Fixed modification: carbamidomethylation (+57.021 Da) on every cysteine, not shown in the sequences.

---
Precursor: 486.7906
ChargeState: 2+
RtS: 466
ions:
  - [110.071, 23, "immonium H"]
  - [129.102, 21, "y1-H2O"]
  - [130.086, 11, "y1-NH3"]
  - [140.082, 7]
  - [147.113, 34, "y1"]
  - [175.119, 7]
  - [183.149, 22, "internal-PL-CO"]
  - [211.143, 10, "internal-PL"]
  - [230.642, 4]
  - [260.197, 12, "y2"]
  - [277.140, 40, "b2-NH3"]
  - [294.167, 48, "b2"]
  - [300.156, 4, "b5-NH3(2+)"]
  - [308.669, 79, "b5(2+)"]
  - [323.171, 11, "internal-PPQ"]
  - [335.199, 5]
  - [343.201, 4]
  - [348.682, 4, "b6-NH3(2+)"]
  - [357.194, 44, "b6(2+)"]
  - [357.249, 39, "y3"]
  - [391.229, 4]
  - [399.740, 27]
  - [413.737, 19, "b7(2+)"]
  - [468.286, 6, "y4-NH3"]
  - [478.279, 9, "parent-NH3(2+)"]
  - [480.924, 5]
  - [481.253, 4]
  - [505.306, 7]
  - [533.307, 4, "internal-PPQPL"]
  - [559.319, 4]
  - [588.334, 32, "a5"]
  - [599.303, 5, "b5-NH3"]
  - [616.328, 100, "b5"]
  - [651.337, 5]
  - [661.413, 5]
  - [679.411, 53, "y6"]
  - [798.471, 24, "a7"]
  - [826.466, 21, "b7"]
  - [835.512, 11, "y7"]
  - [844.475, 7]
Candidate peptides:
#1 HRPPQPLK, probability 0.98
Molecular formula: C44H73N15O10; Calculated monoisotopic mass: 971.5665 Da; Mass error: +0.2 ppm; Cleavage: one end was not made by the enzyme

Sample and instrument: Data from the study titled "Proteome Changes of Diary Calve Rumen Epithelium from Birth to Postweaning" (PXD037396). The sample is from Bos taurus. The sample: strain: Holstein; material: rumen epithelium. The proteins were cleaved with trypsin. The mass spectrometer used was Q Exactive HF, with HCD as the fragmentation method.